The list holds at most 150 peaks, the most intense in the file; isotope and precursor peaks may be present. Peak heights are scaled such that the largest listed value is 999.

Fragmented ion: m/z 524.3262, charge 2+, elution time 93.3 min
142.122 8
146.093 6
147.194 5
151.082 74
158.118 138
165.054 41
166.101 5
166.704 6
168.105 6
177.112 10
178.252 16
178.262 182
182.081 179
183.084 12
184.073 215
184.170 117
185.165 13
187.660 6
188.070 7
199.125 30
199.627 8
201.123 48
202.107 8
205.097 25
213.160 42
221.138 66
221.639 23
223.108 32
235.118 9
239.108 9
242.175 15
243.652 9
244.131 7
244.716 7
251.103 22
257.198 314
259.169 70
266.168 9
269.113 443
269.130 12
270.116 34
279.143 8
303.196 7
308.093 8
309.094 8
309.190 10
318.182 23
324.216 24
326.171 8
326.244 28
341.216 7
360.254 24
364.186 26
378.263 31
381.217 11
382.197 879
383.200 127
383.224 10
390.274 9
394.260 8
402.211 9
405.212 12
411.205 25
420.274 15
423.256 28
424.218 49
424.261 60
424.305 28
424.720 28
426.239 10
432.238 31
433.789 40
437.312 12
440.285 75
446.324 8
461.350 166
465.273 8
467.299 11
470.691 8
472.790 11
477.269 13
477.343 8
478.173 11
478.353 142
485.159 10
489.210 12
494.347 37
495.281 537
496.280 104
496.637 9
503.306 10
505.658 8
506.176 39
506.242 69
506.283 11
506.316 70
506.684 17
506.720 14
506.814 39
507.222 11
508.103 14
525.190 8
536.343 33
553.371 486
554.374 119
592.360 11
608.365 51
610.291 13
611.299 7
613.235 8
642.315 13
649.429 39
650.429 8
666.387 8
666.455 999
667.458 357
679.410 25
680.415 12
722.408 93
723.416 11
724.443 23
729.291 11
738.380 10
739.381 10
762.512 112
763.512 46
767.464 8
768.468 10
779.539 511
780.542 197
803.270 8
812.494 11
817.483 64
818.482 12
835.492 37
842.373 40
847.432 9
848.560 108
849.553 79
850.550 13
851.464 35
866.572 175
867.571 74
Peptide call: IVINLLLSY (prob. 0.99)
Chemical formula: C51H86N10O13 | Mass error: +0.3 ppm | Explained intensity: 66% | Bonds covered: 7 of 8 | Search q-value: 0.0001 | Protein match: Mitogen-activated protein kinase kinase kinase 5 (MAP3K5, Q99683) | Measured neutral mass: 1046.638 Da
Annotated peaks: 182.081 y1 | 269.113 y2 | 382.197 y3 | 495.281 y4 | 608.365 y5 | 722.408 y6 | 835.492 y7 | 213.160 b2 | 326.244 b3 | 440.285 b4 | 553.371 b5 | 666.455 b6 | 779.539 b7 | 866.572 b8 | 251.103 y2-H2O | 364.186 y3-H2O | 477.269 y4-H2O | 817.483 y7-H2O | 423.256 b4-NH3 | 536.343 b5-NH3 | 649.429 b6-NH3 | 762.512 b7-NH3 | 848.560 b8-H2O | 185.165 a2 | 201.123 int LS | 341.216 int INL | 183.084 y1 M+1 | 270.116 y2 M+1 | 383.200 y3 M+1 | 496.280 y4 M+1 | 554.374 b5 M+1 | 650.429 b6-NH3 M+1 | 667.458 b6 M+1 | 723.416 y6 M+1 | 763.512 b7-NH3 M+1 | 780.542 b7 M+1 | 818.482 y7-H2O M+1 | 867.571 b8 M+1

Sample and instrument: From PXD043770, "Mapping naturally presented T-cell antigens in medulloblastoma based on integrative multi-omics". Species: Homo sapiens. Recorded for this sample: material: brain tumor tissue; clinical group: medulloblastoma; extract: HLA class I immunoprecipitation (W6/32). Protease: none. Fragmentation was carried out by CID, with Orbitrap Fusion Lumos as the instrument.